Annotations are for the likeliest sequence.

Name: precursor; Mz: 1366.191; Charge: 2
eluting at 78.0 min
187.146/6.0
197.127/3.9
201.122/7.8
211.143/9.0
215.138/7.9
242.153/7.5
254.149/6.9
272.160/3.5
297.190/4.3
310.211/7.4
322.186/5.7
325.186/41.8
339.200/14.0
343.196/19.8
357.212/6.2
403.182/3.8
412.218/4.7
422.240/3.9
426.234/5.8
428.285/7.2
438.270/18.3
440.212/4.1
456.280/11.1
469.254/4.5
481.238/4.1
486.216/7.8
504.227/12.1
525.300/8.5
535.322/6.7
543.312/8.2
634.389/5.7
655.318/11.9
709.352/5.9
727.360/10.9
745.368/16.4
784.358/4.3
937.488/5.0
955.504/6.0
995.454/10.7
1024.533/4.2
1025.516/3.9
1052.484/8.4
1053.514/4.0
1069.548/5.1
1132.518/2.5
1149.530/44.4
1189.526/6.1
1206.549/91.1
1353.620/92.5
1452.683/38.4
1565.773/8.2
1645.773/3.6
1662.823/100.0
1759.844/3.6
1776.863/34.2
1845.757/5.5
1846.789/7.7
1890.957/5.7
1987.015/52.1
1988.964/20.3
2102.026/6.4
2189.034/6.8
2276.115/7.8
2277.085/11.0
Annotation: y2 +FR = 322.186, y3 +F = 469.254, y4 +E(+57.02) = 655.318, y5 +E = 784.358, y7 +PN = 995.454, y8 +G = 1052.484, y9 +P = 1149.530, y10 +G = 1206.549, y11 +F = 1353.620, y12 +V = 1452.683, y13 +I = 1565.773, y14 +P = 1662.823, y15 +N = 1776.863, y17 +PI = 1987.015, y18 +D = 2102.026, b4 = 343.196, b5 +L = 456.280, b6 +S = 543.312, b8 +SD = 745.368, b10 +PI = 955.504, b11 +N = 1069.548, y10-NH3 = 1189.526, y15-NH3 = 1759.844, b4-H2O = 325.186, b5-H2O = 438.270, b6-H2O = 525.300, b8-H2O = 727.360, b10-H2O = 937.488, a5 = 428.285, internal TL-H2O = 197.127, internal VT = 201.122, internal PI = 211.143, internal TL = 215.138, internal AVT-H2O = 254.149, internal AVT = 272.160, internal PIV = 310.211, internal LSSD = 403.182, internal PINP = 422.240, internal DPIN = 440.212, internal PINPI = 535.322, internal PINPIV = 634.389
Plausible peptides:
- AAVTLSSDPINPIVFGPGPNEE(+57.02)FFR (confidence 0.90)
Modifications: carbamidomethylation on E22
Molecular formula: C125H187N31O38
Theoretical neutral mass: 2730.3653 Da
Protein: Uncharacterized protein (PHATRDRAFT_44488, B7FUA4)
Observed mass: 2730.367 Da

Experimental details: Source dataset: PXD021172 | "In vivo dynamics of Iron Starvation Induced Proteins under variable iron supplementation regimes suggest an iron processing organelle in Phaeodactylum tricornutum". Source organism: Phaeodactylum tricornutum. The sample: material: cells. Enzyme: trypsin. The experiment used Q Exactive Plus as its mass spectrometer.